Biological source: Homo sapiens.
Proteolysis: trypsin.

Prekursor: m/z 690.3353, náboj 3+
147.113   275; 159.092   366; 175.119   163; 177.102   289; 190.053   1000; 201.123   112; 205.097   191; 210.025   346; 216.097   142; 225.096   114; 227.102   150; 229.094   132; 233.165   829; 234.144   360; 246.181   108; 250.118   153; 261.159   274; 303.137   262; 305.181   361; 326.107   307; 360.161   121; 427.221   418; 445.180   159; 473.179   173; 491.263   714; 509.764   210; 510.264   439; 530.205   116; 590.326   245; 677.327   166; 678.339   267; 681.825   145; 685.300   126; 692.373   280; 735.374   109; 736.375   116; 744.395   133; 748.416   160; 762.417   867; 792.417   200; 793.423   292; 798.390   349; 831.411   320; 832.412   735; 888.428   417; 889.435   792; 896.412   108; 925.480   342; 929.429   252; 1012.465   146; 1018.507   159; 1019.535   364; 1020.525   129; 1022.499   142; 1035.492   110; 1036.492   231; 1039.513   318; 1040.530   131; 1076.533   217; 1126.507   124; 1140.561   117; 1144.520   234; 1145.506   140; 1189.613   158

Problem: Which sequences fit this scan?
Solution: LFTAHNNMTNYATVWASK
Conf.: 99%
Could also be: n/a

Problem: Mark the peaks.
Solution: 147.113: y1, 159.092: imm W, 233.165: a2, 234.144: y2, 261.159: b2, 305.181: y3, 491.263: y4, 590.326: y5, 744.395: y7-H2O, 762.417: y7, 798.390: b7, 896.412: y16-NH3 2+, 925.480: y8, 929.429: b8, 1012.465: b9-H2O, 1022.499: y9-NH3, 1039.513: y9, 1126.507: b10-H2O, 1140.561: y10, 1144.520: b10

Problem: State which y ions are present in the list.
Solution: y1, y2, y3, y4, y5, y7, y8, y9 and y10.

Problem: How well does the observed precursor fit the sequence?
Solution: By calculation the m/z is 690.3352, which means an error of +0.2 ppm.

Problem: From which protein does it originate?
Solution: ATP-dependent RNA helicase A (DHX9, Q08211), residues 738 to 755.

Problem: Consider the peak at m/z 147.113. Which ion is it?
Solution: You are looking at y1 at m/z 147.113, which corresponds to the last residue (K), charge 1+.